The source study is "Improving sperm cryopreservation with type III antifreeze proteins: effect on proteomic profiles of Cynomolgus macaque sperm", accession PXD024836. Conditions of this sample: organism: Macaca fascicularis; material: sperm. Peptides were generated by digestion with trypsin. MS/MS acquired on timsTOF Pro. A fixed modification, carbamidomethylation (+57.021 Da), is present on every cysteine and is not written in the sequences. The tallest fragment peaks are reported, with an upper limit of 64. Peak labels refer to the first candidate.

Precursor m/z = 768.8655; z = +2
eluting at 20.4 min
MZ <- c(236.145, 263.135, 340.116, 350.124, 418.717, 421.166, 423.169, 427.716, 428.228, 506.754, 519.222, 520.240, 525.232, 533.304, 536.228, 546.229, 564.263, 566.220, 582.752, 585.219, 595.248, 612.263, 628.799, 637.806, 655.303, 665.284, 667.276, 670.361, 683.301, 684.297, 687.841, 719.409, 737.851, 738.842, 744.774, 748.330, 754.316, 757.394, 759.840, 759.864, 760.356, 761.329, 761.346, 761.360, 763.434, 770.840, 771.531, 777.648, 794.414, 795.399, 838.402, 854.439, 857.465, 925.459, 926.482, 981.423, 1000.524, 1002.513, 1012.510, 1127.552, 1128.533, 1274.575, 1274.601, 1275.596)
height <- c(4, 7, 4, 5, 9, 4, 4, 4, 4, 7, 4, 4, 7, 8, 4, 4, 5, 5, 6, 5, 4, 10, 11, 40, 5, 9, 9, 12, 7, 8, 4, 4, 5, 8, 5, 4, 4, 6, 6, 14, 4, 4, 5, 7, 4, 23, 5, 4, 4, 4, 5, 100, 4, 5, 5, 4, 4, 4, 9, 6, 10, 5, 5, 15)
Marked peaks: y5 at 533.304, y6 at 670.361, y7 at 757.394, y8 at 854.439, y10 at 1012.510, y10^2+ at 506.754, y11 at 1127.552, y11^2+ at 564.263, y12 at 1274.601, y12^2+ at 637.806, b2 at 263.135, b4 at 525.232, b5 at 612.263, b6 at 683.301, y8-H2O^2+ at 418.717, y12-H2O^2+ at 628.799, b6-H2O at 665.284, a6 at 655.303, precursor-H2O^2+ at 759.864, precursor-NH3^2+ at 760.356, int FDSA at 421.166
Leading candidate: YVFDSAPSHSISAR (99%)
Elemental formula: C68H101N19O22 | Precursor error: -13.3 ppm | Bond coverage: 8 of 13